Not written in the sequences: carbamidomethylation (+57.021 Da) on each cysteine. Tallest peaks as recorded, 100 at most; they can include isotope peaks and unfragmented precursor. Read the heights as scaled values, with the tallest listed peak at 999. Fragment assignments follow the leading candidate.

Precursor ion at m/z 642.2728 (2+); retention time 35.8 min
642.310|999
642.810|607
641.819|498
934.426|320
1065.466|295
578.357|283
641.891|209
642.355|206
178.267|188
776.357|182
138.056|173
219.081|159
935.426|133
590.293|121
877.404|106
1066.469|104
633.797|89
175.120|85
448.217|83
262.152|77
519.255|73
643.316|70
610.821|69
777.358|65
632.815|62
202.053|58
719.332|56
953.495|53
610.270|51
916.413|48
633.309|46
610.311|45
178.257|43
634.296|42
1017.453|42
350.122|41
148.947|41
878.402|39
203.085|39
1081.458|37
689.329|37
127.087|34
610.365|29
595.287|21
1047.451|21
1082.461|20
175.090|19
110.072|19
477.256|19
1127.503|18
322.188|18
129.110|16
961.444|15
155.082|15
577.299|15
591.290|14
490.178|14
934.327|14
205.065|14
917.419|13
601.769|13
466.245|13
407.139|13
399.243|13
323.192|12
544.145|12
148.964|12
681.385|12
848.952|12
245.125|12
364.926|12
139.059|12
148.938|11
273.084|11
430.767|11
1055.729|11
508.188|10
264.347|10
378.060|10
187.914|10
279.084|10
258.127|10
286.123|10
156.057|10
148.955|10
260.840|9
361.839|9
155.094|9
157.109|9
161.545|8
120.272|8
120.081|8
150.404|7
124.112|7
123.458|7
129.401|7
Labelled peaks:
mz,ion
155.082,b2-CH4SO
157.109,y1-H2O
175.120,y1
219.081,b2
245.125,y2-NH3
262.152,y2
279.084,M(ox)M internal
286.123,b3-CH4SO
350.122,b3
407.139,b4
448.217,y4
490.178,b5-H2O
508.188,b5
519.255,y5
590.293,y6
610.270,parent-CH4SO++
719.332,y7
776.357,y8
777.358,y8 iso1
877.404,y9
878.402,y9 iso1
916.413,y10-H2O
917.419,y10-H2O iso1
934.426,y10
935.426,y10 iso1
1047.451,y11-H2O
1065.466,y11
1066.469,y11 iso1
Call: AM(ox)MGTGEAAGESR - 99%
PTMs: oxidation on M2; Molecular formula: C48H82N16O21S2; Explained intensity: 32%; Order taken from the database: A1-M2, G10-E11

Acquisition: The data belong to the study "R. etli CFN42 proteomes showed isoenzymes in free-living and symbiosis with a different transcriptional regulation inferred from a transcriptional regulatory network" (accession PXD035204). Source organism: Rhizobium etli CFN 42. Recorded for this sample: strain: CFN42; material: bacteroids from root nodules; setting: symbiosis with Phaseolus vulgaris; time: 18 days post-inoculation. Protein digestion was performed with trypsin. MS instrument: LTQ | fragmentation: HCD.